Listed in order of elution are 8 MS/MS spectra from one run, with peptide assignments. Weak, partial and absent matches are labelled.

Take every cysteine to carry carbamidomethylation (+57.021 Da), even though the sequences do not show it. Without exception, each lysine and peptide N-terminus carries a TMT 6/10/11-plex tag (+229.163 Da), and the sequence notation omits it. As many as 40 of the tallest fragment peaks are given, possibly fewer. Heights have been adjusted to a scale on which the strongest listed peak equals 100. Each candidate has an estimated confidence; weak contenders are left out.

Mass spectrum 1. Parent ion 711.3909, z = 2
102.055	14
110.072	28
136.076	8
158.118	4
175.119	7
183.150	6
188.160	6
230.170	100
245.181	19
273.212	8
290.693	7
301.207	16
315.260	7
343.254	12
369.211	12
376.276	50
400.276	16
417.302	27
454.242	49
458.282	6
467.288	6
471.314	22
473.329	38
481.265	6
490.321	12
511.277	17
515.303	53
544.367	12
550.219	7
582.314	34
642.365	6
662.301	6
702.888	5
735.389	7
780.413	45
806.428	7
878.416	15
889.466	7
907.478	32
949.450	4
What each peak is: 376.276 y1, 473.329 y2, 544.367 y3, 907.478 y6, 454.242 y6++, 301.207 b1, 400.276 b2, 515.303 b3, 878.416 b6, 949.450 b7, 889.466 y6-H2O, 273.212 a1, 230.170 tag ion
Best hit: AVDPIDAPK, carrying a calcium ion in place of two protons (+37.947 Da) at an undetermined site [probable, 90%]
From protein: Titin (Ttn, A2ASS6); Organism: Mus musculus

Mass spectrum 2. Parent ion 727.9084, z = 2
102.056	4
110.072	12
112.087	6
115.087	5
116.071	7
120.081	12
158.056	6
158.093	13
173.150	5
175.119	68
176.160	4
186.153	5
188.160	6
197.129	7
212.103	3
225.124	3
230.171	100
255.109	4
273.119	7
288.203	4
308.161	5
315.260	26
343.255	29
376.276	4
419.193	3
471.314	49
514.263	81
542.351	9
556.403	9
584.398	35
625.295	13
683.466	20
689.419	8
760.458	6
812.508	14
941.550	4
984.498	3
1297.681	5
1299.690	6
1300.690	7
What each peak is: 175.119 y1, 514.263 y4, 984.498 y8, 343.255 b1, 471.314 b2, 584.398 b3, 683.466 b4, 812.508 b5, 941.550 b6, 158.093 y1-NH3, 255.109 y2-NH3, 625.295 y5-H2O, 315.260 a1, 556.403 a3, 102.056 imm E, 112.087 imm R-NH3, 230.171 tag ion
Best hit: IQLVEEELD(-18.01)R [likely, 75%]; else IQLVEEE(-18.01)LDR [unlikely, 10%]
Positional isomers that this scan does not fully resolve.

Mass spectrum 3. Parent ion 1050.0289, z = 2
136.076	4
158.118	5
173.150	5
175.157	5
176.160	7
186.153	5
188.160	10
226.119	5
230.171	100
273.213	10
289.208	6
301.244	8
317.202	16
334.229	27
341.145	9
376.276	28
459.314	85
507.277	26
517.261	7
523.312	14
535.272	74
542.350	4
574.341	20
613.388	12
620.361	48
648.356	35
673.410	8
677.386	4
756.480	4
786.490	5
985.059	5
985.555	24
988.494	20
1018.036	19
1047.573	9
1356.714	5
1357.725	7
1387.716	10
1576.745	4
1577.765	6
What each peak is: 376.276 y1, 523.312 y2, 317.202 b1, 535.272 b2, 648.356 b3, 988.494 b6, 1576.745 b11, 459.314 y2-CH4SO, 574.341 y3-CH4SO, 673.410 y4-CH4SO, 786.490 y5-CH4SO, 1047.573 y7-CH4SO, 1387.716 y10-CH4SO, 517.261 b2-H2O, 289.208 a1, 507.277 a2, 620.361 a3, 1018.036 precursor-CH4SO++, 341.145 internal PQD, 230.171 tag ion
Best hit: SW(+31.99)LPQDCTLVDM(+15.99)K [probable, 90%]
Elemental formula: C85[13C]8H149N19[15N]2O29S2; Matched intensity: 77%; Backbone bonds with an ion: 6 of 12; From protein: Bifunctional phosphoribosylaminoimidazole carboxylase/phosphoribosylaminoimidazole succinocarboxamide synthetase (Paics, Q9DCL9); Organism: Mus musculus

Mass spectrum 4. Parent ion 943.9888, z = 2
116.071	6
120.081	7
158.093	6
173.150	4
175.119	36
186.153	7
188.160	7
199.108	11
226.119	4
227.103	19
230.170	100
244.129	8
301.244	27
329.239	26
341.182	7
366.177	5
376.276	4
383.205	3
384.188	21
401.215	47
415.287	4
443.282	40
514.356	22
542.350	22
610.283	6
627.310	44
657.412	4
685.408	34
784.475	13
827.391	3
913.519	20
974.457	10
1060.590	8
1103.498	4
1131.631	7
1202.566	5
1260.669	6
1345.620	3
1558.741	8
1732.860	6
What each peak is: 175.119 y1, 401.215 y3, 627.310 y5, 827.391 y7, 974.457 y8, 1103.498 y9, 1202.566 y10, 1345.620 y11, 1558.741 y13, 329.239 b1, 443.282 b2, 542.350 b3, 685.408 b4, 784.475 b5, 913.519 b6, 1060.590 b7, 1131.631 b8, 1260.669 b9, 158.093 y1-NH3, 383.205 y3-H2O, 384.188 y3-NH3, 610.283 y5-NH3, 301.244 a1, 415.287 a2, 514.356 a3, 657.412 a4, 199.108 internal EP-CO, 227.103 internal EP, 120.081 imm F, 230.170 tag ion
Best hit: VNVE(+14.02)VEFAEPEPER [probable, 90%]
Elemental formula: C81[13C]4H132N19[15N]O28; Matched intensity: 91%; Backbone bonds with an ion: 11 of 13; From protein: Titin (Ttn, A2ASS6); Organism: Mus musculus

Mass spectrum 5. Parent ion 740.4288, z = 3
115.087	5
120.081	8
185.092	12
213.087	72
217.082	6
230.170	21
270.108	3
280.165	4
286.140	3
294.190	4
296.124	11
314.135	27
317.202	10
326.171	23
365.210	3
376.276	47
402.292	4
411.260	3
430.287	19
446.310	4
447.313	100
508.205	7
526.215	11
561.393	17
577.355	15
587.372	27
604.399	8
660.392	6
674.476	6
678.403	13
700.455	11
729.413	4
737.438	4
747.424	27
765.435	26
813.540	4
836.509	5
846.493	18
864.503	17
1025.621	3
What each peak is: 376.276 y1, 447.313 y2, 604.399 y3, 317.202 b1, 430.287 b2, 577.355 b3, 678.403 b4, 765.435 b5, 864.503 b6, 587.372 y3-NH3, 294.190 y3-NH3++, 700.455 y4-NH3, 813.540 y5-NH3, 1025.621 y7-NH3, 660.392 b4-H2O, 747.424 b5-H2O, 846.493 b6-H2O, 402.292 a2, 737.438 a5, 836.509 a6, 185.092 internal PD-CO, 213.087 internal PD, 217.082 internal DT, 296.124 internal PDT-H2O, 314.135 internal PDT, 326.171 internal PDL, 526.215 internal PDTPD, 120.081 imm F, 230.170 tag ion
Best hit: SIFTSVPDTPDLLR(+0.98)AK [probable, 90%]
Elemental formula: C95[13C]8H169N21[15N]2O30; Matched intensity: 90%; Backbone bonds with an ion: 9 of 15; From protein: Nebulin (Neb, A0A571BF58); Organism: Mus musculus

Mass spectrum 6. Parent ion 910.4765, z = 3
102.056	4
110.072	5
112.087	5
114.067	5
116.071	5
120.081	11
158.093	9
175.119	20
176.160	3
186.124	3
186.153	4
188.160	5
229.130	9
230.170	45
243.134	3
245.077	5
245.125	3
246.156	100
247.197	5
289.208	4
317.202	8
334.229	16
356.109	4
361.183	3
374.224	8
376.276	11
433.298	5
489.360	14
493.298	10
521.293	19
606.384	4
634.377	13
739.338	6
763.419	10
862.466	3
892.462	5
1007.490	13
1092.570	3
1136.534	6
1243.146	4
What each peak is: -
Best hit: unknown

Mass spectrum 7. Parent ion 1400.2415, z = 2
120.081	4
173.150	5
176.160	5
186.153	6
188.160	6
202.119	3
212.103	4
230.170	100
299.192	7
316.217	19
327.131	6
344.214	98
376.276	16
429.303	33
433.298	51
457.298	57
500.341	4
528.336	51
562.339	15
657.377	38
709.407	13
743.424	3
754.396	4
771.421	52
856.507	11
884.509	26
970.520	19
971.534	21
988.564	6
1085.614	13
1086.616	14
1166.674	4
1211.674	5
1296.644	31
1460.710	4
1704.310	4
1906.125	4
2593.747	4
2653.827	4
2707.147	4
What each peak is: 376.276 y1, 433.298 y2, 562.339 y3, 709.407 y4, 970.520 y6, 344.214 b1, 457.298 b2, 528.336 b3, 657.377 b4, 771.421 b5, 884.509 b6, 971.534 b7, 754.396 b5-NH3, 743.424 b11-NH3++, 316.217 a1, 429.303 a2, 500.341 a3, 856.507 a6, 120.081 imm F, 230.170 tag ion
Best hit: NLAENISRVLYPN(+0.98)DNFFEGK [possible, 55%]; else NLAENISRVLYPNDNFFEGK with an M+1 precursor [unlikely, 35%]
Either deamidation, or the instrument picked a heavier isotope.

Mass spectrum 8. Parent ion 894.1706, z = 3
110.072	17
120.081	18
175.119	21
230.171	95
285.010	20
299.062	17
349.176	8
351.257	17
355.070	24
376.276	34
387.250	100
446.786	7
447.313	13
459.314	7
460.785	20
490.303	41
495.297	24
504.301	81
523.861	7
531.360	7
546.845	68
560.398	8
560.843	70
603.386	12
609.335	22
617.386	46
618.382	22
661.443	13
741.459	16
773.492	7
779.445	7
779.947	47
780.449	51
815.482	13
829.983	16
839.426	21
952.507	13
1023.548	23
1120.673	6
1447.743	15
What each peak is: 175.119 y1, 609.335 y5, 839.426 y7, 952.507 y8, 1023.548 y9, 1447.743 y13, 773.492 b3, 387.250 b3++, 460.785 b4++, 504.301 b5++, 1120.673 b6, 560.843 b6++, 617.386 b7++, 779.947 b10++, 495.297 b5-H2O++, 120.081 imm F, 230.171 tag ion, 780.449 b10++ M+1
Best hit: AKDFSLILD(-18.01)DVAITELSFSR [possible, 45%]; else AKDFSLILDD(-18.01)VAITELSFSR [possible, 45%]
Positional isomers that this scan does not fully resolve.
From protein: Prohibitin-2 (Phb2, O35129); Organism: Mus musculus

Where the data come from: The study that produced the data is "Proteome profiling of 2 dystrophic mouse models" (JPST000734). This sample is of Mus musculus origin. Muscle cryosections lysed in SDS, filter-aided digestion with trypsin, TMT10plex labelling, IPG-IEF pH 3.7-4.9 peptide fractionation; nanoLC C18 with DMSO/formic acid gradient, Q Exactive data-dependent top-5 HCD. Recorded for this sample: strain: C57BL/6 background; material: tibialis anterior muscle; health: mixed: healthy and Duchenne muscular dystrophy models; time: 80 weeks of age; multiplexed genotypes: wild type, mdx, mdx52 (3 mice each); fraction: IEF fraction 29. Digestion: trypsin. How were the spectra acquired? On Q Exactive, using HCD.